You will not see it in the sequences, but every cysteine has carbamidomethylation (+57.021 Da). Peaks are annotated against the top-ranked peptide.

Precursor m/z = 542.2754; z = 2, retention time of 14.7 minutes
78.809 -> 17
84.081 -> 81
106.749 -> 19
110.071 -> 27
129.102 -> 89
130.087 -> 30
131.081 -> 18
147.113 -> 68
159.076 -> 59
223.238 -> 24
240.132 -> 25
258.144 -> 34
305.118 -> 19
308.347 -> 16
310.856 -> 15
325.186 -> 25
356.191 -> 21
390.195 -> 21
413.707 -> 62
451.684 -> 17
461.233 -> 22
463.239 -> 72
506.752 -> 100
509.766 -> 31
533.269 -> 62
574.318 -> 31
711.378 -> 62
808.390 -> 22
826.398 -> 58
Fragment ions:
* 147.113 = y1
* 390.195 = y3
* 461.233 = y4
* 574.318 = y5
* 711.378 = y6
* 356.191 = y6²⁺
* 826.398 = y7
* 413.707 = y7²⁺
* 463.239 = y8²⁺
* 506.752 = y9²⁺
* 159.076 = b2
* 258.144 = b3
* 808.390 = b8
* 129.102 = y1-H2O
* 130.087 = y1-NH3
* 240.132 = b3-H2O
* 131.081 = a2
* 533.269 = precursor-H2O²⁺
* 84.081 = imm. K-NH3
* 110.071 = imm. H
Peptide matches:
#1 ASVDHLANEK (high, 99%)
Bonds covered: 9 of 9 | From protein: Myosin heavy chain, muscle (PSYICH_LOCUS1747, A0A9P0CBR1) | Taxon: Psylliodes chrysocephalus

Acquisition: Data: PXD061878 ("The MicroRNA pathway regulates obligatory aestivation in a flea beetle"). The sample is from Psylliodes chrysocephalus. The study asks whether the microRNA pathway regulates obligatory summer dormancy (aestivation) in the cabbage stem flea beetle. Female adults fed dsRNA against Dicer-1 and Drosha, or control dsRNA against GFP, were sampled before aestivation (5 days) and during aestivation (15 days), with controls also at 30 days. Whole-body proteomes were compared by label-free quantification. Recorded for this sample: material: whole body, adult females (pool of 4). Cleavage enzyme: trypsin. Mass spectrometer: Q Exactive. Fragmentation method: HCD.